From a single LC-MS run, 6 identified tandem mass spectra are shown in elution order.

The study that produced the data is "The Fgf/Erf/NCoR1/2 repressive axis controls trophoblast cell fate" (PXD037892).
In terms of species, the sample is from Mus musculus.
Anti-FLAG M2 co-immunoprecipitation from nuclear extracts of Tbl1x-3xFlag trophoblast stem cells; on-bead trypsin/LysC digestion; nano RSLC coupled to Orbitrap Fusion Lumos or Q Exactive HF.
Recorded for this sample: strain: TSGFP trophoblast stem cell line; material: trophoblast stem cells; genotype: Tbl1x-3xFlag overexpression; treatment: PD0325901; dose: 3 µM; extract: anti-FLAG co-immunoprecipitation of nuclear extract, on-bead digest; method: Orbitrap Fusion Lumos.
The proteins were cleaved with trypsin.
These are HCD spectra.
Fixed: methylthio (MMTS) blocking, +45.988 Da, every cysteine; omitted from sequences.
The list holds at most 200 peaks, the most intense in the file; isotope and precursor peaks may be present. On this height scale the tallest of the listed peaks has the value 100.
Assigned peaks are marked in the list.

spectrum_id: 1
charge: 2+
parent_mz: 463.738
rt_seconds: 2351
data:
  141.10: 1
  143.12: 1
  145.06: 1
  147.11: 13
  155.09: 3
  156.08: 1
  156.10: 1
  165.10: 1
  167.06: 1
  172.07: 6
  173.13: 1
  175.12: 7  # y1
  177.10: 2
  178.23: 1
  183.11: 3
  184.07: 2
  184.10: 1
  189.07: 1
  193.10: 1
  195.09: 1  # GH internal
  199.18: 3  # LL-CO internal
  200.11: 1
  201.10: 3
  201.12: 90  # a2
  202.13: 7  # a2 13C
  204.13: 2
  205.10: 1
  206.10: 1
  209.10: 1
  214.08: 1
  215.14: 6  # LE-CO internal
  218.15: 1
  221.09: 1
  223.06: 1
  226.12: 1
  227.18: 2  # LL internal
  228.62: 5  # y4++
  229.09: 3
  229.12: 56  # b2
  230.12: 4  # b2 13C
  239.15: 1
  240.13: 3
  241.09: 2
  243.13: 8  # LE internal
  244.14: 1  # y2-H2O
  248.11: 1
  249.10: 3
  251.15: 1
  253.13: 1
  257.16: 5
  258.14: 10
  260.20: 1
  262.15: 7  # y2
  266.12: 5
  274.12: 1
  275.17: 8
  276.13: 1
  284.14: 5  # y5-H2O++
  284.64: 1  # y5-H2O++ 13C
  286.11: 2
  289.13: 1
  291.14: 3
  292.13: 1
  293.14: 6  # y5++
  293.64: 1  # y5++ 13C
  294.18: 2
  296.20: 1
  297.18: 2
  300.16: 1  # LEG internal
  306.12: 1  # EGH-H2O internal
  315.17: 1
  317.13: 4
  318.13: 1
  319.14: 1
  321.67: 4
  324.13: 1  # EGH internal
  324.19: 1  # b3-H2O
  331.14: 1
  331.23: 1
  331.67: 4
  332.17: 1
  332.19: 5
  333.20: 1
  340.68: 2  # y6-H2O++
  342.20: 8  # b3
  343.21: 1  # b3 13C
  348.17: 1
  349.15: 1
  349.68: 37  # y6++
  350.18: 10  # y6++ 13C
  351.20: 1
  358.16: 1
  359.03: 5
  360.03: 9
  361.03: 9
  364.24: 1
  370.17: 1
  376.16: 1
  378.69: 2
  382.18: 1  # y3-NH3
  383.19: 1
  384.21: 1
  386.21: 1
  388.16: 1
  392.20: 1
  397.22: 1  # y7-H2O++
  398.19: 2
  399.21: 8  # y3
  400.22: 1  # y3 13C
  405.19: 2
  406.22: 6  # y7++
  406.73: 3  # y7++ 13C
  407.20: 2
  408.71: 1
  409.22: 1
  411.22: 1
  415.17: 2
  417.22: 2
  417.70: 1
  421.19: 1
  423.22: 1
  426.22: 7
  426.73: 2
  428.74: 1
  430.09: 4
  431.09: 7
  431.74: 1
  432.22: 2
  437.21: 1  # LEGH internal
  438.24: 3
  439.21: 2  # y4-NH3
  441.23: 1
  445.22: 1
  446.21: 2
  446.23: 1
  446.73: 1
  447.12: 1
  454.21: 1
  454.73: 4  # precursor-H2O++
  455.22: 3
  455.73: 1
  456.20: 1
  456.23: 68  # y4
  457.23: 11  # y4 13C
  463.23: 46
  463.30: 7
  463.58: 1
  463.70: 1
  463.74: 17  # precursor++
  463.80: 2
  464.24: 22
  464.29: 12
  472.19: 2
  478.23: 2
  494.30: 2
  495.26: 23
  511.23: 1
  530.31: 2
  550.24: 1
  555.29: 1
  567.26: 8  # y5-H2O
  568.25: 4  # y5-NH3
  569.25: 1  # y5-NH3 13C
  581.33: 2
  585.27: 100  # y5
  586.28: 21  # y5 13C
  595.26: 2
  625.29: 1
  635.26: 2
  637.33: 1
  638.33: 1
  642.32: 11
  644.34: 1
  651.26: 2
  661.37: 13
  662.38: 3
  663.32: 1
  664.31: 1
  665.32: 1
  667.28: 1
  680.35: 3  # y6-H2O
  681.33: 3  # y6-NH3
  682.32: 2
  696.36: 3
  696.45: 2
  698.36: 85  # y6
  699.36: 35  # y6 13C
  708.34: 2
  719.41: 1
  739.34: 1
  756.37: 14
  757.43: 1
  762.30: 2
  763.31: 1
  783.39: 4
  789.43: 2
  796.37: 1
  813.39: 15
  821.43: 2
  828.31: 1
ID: DLLEGHSR - almost certain, 99%
Mods: none; Protein's organism: Mus musculus; Order not shown by the fragments: none
Likely also present: GGGGGFGYQK [z=2] - y1 147.11, b3 172.07, b4 229.09, y2 275.17, b5 286.11, y3 438.24, y4 495.26, y5 642.32, y7 756.37, y8 813.39

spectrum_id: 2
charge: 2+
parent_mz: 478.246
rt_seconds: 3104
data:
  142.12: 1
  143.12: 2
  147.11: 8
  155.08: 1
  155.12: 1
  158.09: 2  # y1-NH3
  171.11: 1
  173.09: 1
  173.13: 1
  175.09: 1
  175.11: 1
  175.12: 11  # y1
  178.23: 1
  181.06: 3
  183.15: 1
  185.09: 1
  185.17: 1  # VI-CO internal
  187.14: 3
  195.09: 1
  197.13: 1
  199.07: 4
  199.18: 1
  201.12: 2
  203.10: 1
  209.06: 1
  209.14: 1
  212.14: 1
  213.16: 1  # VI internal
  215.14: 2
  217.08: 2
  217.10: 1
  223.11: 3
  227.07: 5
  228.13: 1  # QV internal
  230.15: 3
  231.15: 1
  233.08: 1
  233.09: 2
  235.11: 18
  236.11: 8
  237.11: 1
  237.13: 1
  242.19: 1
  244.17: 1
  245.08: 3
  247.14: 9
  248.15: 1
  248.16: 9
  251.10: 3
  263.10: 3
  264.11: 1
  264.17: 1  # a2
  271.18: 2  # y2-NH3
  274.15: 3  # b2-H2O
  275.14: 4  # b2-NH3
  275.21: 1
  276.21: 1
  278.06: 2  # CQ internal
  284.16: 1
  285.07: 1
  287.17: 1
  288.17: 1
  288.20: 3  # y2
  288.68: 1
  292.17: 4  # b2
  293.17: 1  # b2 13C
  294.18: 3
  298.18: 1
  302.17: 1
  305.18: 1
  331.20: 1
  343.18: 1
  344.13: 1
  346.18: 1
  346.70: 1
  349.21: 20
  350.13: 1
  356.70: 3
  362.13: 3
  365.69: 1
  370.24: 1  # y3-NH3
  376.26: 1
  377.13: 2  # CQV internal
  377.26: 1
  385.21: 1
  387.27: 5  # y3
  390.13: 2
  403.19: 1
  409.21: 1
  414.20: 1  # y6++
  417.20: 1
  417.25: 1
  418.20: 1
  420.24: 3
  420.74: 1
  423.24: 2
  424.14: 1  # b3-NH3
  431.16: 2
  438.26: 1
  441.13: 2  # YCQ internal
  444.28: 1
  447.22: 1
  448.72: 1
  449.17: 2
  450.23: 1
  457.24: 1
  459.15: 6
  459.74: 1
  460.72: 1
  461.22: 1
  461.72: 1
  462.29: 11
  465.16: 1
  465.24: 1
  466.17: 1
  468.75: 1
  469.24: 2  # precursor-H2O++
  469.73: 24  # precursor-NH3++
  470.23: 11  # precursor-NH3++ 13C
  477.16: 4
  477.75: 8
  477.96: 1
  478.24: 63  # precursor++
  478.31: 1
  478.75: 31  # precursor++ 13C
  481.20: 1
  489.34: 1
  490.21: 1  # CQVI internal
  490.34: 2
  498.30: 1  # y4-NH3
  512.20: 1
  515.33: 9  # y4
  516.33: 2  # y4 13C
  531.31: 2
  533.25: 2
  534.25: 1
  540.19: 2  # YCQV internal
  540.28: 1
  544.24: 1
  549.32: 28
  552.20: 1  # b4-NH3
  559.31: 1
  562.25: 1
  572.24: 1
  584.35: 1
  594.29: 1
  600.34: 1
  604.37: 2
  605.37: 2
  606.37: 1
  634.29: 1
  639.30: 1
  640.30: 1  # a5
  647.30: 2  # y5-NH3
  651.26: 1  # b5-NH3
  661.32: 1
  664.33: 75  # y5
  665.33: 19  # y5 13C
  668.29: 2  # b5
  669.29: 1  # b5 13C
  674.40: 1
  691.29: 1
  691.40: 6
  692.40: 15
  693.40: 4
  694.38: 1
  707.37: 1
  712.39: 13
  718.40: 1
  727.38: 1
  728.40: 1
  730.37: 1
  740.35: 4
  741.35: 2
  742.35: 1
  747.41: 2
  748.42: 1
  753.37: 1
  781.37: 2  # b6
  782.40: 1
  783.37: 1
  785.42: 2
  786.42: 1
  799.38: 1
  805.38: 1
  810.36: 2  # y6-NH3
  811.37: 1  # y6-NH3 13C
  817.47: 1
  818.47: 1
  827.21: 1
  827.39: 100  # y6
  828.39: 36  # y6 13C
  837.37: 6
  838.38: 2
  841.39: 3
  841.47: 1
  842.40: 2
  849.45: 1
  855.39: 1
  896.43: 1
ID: KYCQVIR - almost certain, 99%
Mods: only the fixed ones; Protein's organism: Mus musculus; Order not shown by the fragments: none
Likely also present: DFSDITKK [z=2] - y1 147.11, b2 263.10, y2 275.21, b3 350.13, y3 376.26, b4 465.16, y4 489.34, y5 604.37, y6 691.40

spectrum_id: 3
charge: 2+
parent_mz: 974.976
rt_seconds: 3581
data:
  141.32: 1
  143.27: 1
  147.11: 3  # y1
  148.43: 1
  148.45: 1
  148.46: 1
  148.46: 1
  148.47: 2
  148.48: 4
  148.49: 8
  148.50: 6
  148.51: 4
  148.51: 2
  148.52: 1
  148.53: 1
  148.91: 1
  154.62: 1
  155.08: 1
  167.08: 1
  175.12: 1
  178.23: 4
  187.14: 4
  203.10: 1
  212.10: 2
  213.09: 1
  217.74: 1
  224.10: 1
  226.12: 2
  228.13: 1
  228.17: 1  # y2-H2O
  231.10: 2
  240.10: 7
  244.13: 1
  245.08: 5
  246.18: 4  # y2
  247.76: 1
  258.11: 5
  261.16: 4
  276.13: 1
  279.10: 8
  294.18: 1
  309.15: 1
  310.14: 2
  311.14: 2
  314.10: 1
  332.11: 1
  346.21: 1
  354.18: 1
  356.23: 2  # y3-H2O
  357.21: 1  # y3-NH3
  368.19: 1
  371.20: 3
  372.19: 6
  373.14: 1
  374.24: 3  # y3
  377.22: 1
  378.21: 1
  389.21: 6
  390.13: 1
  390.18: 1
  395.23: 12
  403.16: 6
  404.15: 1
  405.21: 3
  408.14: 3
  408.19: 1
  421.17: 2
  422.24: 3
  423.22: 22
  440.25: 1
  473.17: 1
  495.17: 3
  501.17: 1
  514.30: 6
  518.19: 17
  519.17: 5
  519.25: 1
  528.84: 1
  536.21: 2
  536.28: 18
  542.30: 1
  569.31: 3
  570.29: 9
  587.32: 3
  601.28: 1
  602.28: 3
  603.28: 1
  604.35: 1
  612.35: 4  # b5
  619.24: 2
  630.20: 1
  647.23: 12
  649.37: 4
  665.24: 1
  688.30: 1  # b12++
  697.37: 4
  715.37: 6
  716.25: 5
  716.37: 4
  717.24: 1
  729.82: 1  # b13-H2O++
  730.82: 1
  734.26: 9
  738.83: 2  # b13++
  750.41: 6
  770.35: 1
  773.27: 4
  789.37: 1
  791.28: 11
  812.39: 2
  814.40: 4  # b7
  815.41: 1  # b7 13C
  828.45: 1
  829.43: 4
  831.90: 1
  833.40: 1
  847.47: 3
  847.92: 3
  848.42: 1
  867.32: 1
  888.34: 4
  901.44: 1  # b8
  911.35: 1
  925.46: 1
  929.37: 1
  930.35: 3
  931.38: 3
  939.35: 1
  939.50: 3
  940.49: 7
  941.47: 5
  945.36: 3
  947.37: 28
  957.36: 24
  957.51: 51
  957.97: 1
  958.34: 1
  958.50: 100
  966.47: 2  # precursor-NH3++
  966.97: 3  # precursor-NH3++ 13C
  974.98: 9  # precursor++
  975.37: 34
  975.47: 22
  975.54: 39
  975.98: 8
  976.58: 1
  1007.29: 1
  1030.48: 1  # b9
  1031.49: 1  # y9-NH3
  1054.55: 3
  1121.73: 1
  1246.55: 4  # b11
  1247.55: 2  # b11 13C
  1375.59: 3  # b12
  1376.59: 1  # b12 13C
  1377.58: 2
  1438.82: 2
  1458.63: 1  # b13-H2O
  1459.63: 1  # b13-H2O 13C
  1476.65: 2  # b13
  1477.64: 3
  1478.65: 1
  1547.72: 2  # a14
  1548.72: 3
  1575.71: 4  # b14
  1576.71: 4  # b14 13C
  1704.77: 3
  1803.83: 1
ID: RIINDSDSESEETVQVK - highly likely, 90%
Mods: none; Protein's organism: Mus musculus; Order not shown by the fragments: R1-D5, S6-D7, S10-E11

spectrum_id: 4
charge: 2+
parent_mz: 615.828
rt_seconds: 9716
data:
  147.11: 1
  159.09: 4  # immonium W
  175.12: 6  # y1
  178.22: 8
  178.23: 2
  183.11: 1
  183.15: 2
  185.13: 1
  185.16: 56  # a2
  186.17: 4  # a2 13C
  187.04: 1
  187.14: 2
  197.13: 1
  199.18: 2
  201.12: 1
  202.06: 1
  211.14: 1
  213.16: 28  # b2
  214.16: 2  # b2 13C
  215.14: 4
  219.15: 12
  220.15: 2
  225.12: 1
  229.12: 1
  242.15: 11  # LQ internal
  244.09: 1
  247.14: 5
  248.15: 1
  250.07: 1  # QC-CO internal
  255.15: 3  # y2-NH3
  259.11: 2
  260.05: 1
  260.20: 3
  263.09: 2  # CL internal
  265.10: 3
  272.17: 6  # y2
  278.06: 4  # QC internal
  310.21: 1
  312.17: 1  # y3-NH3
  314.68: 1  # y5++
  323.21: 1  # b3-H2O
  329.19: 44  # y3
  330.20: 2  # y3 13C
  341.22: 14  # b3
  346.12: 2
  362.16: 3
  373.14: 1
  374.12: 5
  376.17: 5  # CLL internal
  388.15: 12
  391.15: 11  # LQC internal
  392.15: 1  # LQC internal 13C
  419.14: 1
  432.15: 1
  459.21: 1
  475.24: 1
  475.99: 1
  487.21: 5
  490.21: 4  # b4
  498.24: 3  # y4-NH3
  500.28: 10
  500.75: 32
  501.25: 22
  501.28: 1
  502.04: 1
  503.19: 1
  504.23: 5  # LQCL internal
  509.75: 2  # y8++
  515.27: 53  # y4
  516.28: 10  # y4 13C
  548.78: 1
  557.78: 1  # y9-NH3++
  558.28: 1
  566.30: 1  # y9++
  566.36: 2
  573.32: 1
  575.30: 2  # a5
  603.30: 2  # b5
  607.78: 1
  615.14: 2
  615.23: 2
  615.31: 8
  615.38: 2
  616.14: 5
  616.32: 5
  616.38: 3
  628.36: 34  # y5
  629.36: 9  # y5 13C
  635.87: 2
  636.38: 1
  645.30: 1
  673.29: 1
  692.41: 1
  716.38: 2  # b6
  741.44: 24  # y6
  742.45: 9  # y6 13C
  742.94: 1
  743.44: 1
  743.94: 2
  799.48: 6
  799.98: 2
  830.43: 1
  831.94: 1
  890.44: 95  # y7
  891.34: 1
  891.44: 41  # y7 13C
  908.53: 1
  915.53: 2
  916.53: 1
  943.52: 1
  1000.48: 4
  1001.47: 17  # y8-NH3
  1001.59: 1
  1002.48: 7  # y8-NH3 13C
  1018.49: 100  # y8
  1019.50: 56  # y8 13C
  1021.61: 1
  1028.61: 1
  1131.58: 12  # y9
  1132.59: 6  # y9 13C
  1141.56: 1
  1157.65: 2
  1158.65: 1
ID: VLQCLLWGPR - almost certain, 99%
Mods: only the fixed ones; Protein's organism: Mus musculus; Order not shown by the fragments: none

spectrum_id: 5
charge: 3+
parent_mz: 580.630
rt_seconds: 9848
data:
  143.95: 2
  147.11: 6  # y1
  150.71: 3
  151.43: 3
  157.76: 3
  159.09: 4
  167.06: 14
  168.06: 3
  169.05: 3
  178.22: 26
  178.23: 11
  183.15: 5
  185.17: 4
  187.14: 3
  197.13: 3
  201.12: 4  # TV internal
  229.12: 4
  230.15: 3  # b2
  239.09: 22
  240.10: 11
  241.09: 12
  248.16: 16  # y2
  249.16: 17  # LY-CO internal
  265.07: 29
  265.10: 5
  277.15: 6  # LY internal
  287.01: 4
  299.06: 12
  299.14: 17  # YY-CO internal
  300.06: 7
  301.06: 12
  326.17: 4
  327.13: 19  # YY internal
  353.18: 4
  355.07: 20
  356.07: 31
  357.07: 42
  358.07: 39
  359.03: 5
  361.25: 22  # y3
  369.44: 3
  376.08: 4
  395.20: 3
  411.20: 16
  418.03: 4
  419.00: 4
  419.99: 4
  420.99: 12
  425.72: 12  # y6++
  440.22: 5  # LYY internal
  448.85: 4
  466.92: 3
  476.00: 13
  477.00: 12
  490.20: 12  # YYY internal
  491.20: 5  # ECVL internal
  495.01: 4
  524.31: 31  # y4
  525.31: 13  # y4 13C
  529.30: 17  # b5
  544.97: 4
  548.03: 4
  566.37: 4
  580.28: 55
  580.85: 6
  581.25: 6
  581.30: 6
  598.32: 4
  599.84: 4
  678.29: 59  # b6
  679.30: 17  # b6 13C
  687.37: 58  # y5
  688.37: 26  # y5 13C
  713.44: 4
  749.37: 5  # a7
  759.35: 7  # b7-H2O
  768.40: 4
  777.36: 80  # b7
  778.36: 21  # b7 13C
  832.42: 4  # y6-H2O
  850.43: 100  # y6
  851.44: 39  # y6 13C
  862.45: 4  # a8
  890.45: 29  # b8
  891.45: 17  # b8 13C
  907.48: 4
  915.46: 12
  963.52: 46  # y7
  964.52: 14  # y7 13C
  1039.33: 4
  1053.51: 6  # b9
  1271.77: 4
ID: KTVAECVLYYYLTK - almost certain, 99%
Mods: only the fixed ones; Protein's organism: Mus musculus; Order not shown by the fragments: K1-T2, V3-E5

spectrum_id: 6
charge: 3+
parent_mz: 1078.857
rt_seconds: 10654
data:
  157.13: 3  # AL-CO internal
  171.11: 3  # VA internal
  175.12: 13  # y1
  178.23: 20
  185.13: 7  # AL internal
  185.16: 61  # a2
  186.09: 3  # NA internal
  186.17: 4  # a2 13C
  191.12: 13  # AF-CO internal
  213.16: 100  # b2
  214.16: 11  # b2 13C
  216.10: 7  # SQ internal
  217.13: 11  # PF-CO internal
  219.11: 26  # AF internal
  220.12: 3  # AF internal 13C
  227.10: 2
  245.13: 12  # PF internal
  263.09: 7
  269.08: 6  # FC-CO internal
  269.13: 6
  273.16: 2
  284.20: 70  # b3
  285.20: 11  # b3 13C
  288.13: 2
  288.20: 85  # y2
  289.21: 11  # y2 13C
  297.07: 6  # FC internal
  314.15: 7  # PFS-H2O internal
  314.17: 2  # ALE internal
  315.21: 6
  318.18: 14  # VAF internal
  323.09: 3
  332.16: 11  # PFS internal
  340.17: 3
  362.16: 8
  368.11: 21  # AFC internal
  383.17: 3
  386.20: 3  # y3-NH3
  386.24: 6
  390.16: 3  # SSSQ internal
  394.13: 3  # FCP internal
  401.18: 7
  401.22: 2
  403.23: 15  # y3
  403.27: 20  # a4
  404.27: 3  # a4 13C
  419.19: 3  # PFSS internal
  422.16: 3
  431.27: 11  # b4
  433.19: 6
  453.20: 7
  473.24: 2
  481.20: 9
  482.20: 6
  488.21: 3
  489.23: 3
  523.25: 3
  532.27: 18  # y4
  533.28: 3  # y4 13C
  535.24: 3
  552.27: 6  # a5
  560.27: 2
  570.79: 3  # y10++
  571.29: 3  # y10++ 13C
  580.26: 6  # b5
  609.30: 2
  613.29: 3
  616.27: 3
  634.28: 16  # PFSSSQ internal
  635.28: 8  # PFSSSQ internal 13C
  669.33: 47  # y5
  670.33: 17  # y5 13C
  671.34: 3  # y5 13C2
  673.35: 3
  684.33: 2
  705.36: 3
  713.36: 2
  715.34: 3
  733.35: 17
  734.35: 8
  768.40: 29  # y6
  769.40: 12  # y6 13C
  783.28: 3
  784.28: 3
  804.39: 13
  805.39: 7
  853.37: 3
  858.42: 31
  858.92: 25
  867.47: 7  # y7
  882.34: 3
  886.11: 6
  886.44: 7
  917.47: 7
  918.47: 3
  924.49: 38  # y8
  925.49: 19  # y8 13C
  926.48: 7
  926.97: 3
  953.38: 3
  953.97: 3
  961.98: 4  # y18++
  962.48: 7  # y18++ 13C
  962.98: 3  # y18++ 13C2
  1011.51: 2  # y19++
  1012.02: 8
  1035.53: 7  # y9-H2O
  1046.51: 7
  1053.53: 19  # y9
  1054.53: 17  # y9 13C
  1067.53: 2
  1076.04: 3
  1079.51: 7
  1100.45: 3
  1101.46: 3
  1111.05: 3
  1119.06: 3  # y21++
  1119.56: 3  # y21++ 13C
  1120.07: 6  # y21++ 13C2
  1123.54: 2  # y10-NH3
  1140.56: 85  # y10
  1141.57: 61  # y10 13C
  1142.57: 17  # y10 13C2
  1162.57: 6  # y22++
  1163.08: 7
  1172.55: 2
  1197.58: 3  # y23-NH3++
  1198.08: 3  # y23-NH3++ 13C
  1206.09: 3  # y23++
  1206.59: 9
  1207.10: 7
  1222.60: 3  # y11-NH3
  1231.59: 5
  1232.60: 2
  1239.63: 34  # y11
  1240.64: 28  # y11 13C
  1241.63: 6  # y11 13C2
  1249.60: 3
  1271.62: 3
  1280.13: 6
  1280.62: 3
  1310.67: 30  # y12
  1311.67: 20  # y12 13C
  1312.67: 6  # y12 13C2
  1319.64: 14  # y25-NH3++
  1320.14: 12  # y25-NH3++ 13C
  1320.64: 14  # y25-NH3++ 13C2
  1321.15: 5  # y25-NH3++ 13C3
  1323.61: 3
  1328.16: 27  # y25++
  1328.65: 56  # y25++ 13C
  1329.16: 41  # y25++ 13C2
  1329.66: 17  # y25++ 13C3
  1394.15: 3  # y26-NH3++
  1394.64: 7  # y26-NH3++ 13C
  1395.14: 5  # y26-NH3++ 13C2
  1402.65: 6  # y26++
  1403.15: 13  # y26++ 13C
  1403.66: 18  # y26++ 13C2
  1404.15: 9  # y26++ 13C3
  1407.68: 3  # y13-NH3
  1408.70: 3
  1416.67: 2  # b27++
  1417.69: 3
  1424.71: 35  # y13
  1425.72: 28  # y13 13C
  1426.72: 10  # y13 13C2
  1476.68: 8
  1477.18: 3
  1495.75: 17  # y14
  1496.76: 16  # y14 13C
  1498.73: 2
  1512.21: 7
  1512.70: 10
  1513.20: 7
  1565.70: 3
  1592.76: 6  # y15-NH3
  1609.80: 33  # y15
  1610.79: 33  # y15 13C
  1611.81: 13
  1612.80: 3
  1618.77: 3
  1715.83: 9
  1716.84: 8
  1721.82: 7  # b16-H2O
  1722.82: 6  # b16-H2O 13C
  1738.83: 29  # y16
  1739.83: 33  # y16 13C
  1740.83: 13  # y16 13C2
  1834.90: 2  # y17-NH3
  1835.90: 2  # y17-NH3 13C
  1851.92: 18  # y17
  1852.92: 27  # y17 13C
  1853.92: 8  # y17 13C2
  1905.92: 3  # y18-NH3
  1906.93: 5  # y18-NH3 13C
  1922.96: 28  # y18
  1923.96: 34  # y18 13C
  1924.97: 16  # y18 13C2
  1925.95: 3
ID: LVAFCPFSSSQVALENANAVSEGVVHEDLR - almost certain, 99%
Mods: only the fixed ones; Protein's organism: Mus musculus; Order not shown by the fragments: L1-V2, P6-F7, S10-Q11